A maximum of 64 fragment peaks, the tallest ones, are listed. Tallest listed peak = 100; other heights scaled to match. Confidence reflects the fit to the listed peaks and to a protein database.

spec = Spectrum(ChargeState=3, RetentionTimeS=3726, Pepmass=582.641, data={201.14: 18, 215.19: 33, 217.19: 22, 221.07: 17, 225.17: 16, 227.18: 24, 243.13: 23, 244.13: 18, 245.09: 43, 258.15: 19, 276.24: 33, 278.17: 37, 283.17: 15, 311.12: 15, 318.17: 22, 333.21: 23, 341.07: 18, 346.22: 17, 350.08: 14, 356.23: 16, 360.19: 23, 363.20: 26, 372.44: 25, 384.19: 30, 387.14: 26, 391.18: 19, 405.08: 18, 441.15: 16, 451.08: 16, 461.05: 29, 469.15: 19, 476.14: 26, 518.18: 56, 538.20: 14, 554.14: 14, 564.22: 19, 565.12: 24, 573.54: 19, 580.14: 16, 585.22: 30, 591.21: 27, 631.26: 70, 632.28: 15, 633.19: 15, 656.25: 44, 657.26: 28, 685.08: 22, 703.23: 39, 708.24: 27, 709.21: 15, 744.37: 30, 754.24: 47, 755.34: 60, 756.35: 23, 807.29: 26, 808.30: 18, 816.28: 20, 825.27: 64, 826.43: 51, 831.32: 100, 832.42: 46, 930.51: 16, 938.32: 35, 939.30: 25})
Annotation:
y7 831.32
y5 631.26
y4 518.18
y7 13C 832.42
b6 703.23
a2 215.19
y2 276.24
y6 744.37
y3-H2O 387.14
b2 243.13
b7 816.28
y3 405.08
b4-H2O 441.15
y8 930.51
y5 13C 632.28
Interpretation: EITDEDLVSLILEEK - 0.99
Calculated mass: 1744.8982 Da
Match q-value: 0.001
Neutral mass: 1744.901 Da
Residues whose order the peaks leave open: E1-I2, T3-D6, E14-K15

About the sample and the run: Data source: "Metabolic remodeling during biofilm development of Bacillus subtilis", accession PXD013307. Source species: Bacillus subtilis subsp. subtilis NCIB 3610 = ATCC 6051 = DSM 10. Conditions of this sample: strain: NCIB 3610; material: pellicle biofilm cells; time: 32 h. The proteins were cleaved with trypsin. Fragmentation type: HCD. Fragment masses are of low resolution, good to about 0.5 m/z.